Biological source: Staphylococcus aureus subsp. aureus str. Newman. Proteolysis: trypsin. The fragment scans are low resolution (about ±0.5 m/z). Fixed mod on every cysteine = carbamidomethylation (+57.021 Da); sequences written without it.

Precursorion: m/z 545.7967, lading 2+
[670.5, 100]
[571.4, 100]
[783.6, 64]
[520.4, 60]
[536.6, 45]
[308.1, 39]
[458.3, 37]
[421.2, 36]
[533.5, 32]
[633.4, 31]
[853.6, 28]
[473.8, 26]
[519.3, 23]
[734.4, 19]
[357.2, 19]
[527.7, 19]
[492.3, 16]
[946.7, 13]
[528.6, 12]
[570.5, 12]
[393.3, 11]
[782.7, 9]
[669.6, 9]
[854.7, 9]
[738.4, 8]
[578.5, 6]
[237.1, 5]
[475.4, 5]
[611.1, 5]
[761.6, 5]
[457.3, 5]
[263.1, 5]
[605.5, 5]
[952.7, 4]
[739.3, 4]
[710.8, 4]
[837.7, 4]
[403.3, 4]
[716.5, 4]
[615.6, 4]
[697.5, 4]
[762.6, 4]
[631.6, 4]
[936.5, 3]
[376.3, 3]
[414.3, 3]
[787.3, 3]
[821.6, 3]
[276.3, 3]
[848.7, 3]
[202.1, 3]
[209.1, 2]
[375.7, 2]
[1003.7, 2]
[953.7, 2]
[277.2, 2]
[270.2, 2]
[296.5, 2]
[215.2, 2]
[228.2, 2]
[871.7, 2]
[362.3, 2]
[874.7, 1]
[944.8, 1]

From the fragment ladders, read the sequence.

The precursor ion at m/z 545.7967 carries charge 2+, so its neutral mass is 1089.579 Da.

y ions in order from the C-terminus, measured from water plus a proton (19.018):
y2 270.2: +251.2 = a gap that may be H + N (this step gives no order)
y3 357.2: +87.0 = S
y4 458.3: +101.1 = T
y5 571.4: +113.1 = L/I
y6 670.5: +99.1 = V
y7 783.6: +113.1 = L/I
y8 946.7: +163.1 = Y
y9 1003.7: +57.0 = G
From: last y ion; to: whole peptide (MH+); difference: 86.9 = S

The b series is read from the N-terminus and starts from a proton (1.007):
b(n) 308.1: +307.1 = a gap that may be C(+57.02) + F, or C(+57.02) + M(+15.99) (this step gives no order)
b(n) 421.2: +113.1 = L/I
b(n) 520.4: +99.2 = V
b(n) 633.4: +113.0 = L/I
b(n) 734.4: +101.0 = T
b(n) 821.6: +87.2 = S
b(n) 936.5: +114.9 = D
Interval from the last b ion to the full peptide (MH+ less H2O): 136.1 = a stretch that the mass alone does not identify

Together the steps give SGYLVLTSD(136.1 Da), with each open stretch written as its mass. Leu and Ile weigh the same, so both are written L.

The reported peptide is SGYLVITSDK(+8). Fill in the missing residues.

K(+8) weighs 136.109, for the gap of 136.1.
Whole peptide: calculated 1089.580 Da, measured 1089.579.

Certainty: firm, 99%
Peaks accounted for: {"y2": 270.2, "b3": 308.1, "y3": 357.2, "a4": 393.3, "b4-H2O": 403.3, "b4": 421.2, "y4": 458.3, "y8++": 473.8, "a5": 492.3, "b5": 520.4, "precursor-H2O++": 536.6, "y5": 571.4, "a6": 605.5, "b6-H2O": 615.6, "b6": 633.4, "y6": 670.5, "b7-H2O": 716.5, "b7": 734.4, "y7": 783.6, "b8": 821.6, "b9": 936.5, "y8": 946.7, "y9": 1003.7}